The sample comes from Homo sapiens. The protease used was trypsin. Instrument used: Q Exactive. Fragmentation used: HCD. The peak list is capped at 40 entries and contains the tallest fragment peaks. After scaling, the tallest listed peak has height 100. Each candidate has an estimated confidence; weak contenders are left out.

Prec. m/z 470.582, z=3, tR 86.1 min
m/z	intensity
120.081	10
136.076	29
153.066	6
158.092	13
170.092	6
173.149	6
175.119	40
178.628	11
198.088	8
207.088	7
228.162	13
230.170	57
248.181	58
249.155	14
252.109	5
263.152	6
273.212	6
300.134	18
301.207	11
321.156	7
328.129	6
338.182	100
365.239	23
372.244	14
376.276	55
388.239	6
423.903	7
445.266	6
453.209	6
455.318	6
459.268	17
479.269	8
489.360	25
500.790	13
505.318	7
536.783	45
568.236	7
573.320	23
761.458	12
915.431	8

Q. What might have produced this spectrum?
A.
* [TMT6plex]-AASNLRDN[Deamidated]YR: 0.99

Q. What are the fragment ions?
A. y_1 (175.119); y_2 (338.182); y_3 (453.209); y_4 (568.236); b_1 (301.207); b_2 (372.244); b_4 (573.320); b_7++ (479.269); b_8++ (536.783); y_1-NH3 (158.092); y_2-NH3 (321.156); a_1 (273.212); imm Y (136.076); cleaved tag (230.170)

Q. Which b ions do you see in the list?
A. b1, b2, b4, b7 and b8.

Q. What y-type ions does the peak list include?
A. y1, y2, y3 and y4.

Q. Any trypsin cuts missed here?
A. 1; cleavage was missed after R6.

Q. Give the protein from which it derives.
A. Protein disulfide-isomerase A3 (PDIA3, P30101), residues 174 to 183.